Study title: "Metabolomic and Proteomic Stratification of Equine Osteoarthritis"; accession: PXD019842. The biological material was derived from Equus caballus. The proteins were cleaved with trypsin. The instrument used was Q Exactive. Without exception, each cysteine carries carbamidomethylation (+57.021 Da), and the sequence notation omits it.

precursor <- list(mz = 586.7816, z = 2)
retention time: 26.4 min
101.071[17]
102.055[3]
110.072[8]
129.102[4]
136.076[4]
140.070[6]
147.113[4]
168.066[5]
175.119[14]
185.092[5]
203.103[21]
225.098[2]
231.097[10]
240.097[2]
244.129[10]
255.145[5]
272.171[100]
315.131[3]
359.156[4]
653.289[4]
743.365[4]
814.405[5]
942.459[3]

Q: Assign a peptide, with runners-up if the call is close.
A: TEQADQIDPR, firm

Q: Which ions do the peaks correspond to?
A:
| m/z | ion |
|---|---|
| 272.17 | y2 |
| 203.10 | a2 |
| 101.07 | immonium Q |
| 175.12 | y1 |
| 231.10 | b2 |
| 814.41 | y7 |
| 255.15 | y2-NH3 |
| 359.16 | b3 |
| 743.37 | y6 |
| 942.46 | y8 |
| 102.06 | immonium E |
| 315.13 | int(QAD) |